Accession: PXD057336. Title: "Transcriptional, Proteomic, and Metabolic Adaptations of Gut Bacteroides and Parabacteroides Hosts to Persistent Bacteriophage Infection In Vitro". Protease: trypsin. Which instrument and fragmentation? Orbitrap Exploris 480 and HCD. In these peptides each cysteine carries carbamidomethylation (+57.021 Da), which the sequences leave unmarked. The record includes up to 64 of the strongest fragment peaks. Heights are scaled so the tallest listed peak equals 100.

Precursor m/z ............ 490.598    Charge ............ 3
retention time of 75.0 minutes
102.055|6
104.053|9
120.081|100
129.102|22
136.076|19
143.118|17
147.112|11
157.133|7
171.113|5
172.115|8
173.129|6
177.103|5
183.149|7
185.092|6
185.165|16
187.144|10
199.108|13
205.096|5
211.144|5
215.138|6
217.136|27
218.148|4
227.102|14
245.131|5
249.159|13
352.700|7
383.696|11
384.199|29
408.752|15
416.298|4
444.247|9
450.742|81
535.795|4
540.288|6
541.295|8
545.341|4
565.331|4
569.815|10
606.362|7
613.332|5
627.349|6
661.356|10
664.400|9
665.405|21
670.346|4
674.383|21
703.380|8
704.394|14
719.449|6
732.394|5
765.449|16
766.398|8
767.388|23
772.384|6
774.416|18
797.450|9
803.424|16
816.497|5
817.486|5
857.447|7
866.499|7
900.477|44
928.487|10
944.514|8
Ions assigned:
102.055  imm. E
104.053  imm. M
129.102  y1-H2O
136.076  imm. Y
147.112  y1
217.136  a2
218.148  y2
245.131  b2
444.247  y4
569.815  y10++
613.332  b6
661.356  y12-NH3++
857.447  y7
928.487  y8
Possible peptides:
1) MISPLAYIHPEAK, 0.90
Modified residues: none
Elemental formula: C68H108N16O18S
Monoisotopic mass: 1468.7748 Da
Intensity explained: 18%
Backbone bonds with an ion: 7 of 12
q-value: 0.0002
Measured neutral mass: 1468.772 Da
Probable co-eluting peptide: FGGKLEAAIGIPEEELRK [z=4] - b2 205.096, y3 416.298, y4 545.341, y5 674.383, b7 703.380, b8 774.416, y6 803.424, y7 900.477, b10 944.514